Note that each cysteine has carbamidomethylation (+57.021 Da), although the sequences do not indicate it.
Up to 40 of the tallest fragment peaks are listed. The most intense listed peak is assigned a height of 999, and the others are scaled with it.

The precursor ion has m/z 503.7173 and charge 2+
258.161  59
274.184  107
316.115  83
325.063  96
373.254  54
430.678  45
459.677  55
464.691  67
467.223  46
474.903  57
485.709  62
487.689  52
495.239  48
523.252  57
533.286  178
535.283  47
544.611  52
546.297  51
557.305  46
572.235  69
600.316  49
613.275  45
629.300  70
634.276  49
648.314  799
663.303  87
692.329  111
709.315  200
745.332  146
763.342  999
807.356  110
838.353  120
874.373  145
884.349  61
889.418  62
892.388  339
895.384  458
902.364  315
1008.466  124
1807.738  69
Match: NEDDCVVR
ID confidence: 0.99
Intensity explained: 49%
Backbone bonds with an ion: 6 of 7
Protein's organism: Homo sapiens
Residues the ladder does not order: V7-R8
Matched peaks: y2 (274.184) | y3 (373.254) | y4 (533.286) | y5 (648.314) | y6-H2O (745.332) | y6 (763.342) | y7-H2O (874.373) | y7 (892.388)

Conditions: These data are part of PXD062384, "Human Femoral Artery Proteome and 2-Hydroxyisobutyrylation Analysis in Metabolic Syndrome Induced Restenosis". The sample originates from Homo sapiens. The proteins were cleaved with trypsin. Tandem mass spectra were obtained on timsTOF Pro. Note that fragments of known charge are reported as if singly charged.